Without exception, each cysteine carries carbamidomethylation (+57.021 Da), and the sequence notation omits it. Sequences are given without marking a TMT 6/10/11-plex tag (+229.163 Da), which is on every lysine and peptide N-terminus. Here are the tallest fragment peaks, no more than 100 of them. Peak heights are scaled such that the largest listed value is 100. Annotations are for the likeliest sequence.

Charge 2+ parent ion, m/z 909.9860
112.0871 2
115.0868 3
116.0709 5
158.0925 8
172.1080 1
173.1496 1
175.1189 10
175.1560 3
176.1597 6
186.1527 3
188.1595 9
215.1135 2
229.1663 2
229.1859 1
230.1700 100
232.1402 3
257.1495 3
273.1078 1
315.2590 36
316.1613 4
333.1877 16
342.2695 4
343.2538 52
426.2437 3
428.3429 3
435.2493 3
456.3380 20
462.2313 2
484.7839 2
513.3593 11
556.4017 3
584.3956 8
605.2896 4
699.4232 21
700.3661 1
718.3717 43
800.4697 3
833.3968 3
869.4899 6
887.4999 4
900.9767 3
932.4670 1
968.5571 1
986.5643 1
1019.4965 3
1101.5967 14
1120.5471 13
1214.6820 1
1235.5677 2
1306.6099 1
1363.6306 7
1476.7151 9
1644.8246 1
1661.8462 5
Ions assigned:
175.12  y_1 +R
232.14  y_2 +G
333.19  y_3 +T
462.23  y_4 +E
605.29  y_5 +E[Methyl]
718.37  y_6 +L
833.40  y_7 +D
932.47  y_8 +V
1019.50  y_9 +S
1120.55  y_10 +T
1235.57  y_11 +D
1306.61  y_12 +A
1363.63  y_13 +G
1476.72  y_14 +L
343.25  b_1 +I
456.34  b_2 +L
513.36  b_3 +G
584.40  b_4 +A
699.42  b_5 +D
800.47  b_6 +T
887.50  b_7 +S
986.56  b_8 +V
1101.60  b_9 +D
1214.68  b_10 +L
158.09  y_1-NH3
215.11  y_2-NH3
316.16  y_3-NH3
700.37  y_6-H2O
869.49  b_7-H2O
968.56  b_8-H2O
315.26  a_1
428.34  a_2
556.40  a_4
900.98  prec-H2O^2+
257.15  int. LE[Methyl]
273.11  int. E[Methyl]E
112.09  imm. R-NH3
230.17  intact tag
Proposed sequence: ILGADTSVDLE[Methyl]ETGR (fairly high)
Modifications: methylation on E11; Elemental formula: C74[13C]4H132N19[15N]O29; Monoisotopic mass: 1817.9574 Da; Precursor mass error: +0.0 ppm; Matched intensity: 89%; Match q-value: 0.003; Measured neutral mass: 1817.957 Da

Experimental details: The biological source of the sample is Mus musculus. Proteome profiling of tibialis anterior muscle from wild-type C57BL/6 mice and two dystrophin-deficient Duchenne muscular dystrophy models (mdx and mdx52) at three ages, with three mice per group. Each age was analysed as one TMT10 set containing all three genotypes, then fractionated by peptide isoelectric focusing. Recorded for this sample: strain: C57BL/6 background; material: tibialis anterior muscle; health: mixed: healthy and Duchenne muscular dystrophy models; time: 16 weeks of age; multiplexed genotypes: wild type, mdx, mdx52 (3 mice each); fraction: IEF fraction 13. enzyme=trypsin. Run on Q Exactive, fragmented with HCD.